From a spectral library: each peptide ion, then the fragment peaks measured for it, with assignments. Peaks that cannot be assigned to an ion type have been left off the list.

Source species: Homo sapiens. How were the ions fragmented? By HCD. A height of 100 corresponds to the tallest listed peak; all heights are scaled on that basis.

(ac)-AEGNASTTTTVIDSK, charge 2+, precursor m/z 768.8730
114.0552 | 7 b1
130.0869 | 4 y1-NH3
147.1128 | 6 y1
234.1450 | 36 y2
243.0989 | 24 b2
283.1046 | 21 int(EGN-H2O)
300.1185 | 9 b3
301.1151 | 33 int(EGN)
349.1706 | 43 y3
372.1520 | 8 int(EGNA)
414.1636 | 25 b4
462.2545 | 51 y4
485.2011 | 100 b5
555.2035 | 6 b6-NH3
561.3288 | 25 y5
655.2706 | 7 b7-H2O
662.3771 | 22 y6
756.3174 | 21 b8-H2O
763.4213 | 27 y7
864.4764 | 29 y8
965.5226 | 23 y9
1052.5507 | 68 y10
1123.5909 | 21 y11
Confidence: firm

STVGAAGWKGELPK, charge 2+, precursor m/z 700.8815
129.1028 | 18 y1-H2O
147.1133 | 15 y1
161.0920 | 19 a2
171.0769 | 16 b2-H2O
189.0871 | 36 b2
244.1655 | 69 y2
257.1243 | 100 int(GAAG)
270.1438 | 25 b3-H2O
345.1765 | 21 b4
557.3068 | 22 y11++
914.5075 | 29 y8
985.5505 | 32 y9
Confidence: firm

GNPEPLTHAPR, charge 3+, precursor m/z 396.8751
110.0715 | 13 immonium H
155.0449 | 30 b2-NH3
172.0713 | 29 b2
175.1186 | 8 y1
183.1490 | 26 int(PL-CO)
199.1076 | 59 int(PE-CO)
211.1438 | 15 int(PL)
227.1024 | 50 int(PE)
240.6375 | 22 y4++
252.0971 | 7 b3-NH3
272.1716 | 28 y2
291.1612 | 25 y5++
294.1818 | 3 int(PLT-H2O)
312.1920 | 10 int(PLT)
339.8533 | 44 y9+++
343.2092 | 38 y3
347.7035 | 10 y6++
387.2241 | 25 y7-H2O++
451.7460 | 38 y8-H2O++
480.2670 | 39 y4
509.2789 | 13 y9++
581.3159 | 71 y5
694.3950 | 19 y6
791.4510 | 100 y7
920.4953 | 6 y8
Confidence: firm